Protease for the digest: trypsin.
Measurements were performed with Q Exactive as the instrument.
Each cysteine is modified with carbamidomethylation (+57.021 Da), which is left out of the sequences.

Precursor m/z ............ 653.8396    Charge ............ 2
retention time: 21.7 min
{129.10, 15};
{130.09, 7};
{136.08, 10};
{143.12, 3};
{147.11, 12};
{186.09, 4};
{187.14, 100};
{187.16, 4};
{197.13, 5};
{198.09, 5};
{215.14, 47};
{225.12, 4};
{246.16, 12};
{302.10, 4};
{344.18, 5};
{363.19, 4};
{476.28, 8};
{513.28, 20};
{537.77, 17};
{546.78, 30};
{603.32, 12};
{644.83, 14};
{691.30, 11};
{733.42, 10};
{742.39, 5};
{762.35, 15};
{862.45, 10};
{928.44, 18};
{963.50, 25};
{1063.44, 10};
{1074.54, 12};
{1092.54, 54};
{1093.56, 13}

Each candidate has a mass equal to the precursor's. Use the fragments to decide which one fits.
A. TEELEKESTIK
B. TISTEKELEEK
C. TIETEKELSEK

It is C, TIETEKELSEK. Matches (b and y ions) = 2 for A, 5 for B and 11 for C.

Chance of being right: 99%
Fragment matches: 187.14 (a2+), 1092.54 (y9+), 215.14 (b2+), 546.78 (y9++), 963.50 (y8+), 537.77 (y9-H2O++), 129.10 (y1-H2O+), 644.83 (p-H2O++), 147.11 (y1+), 1074.54 (y9-H2O+), 603.32 (y10++), 862.45 (y7+), 733.42 (y6+), 476.28 (y4+), 130.09 (y1-NH3+), 344.18 (b3+), 197.13 (b2-H2O+), 363.19 (y3+)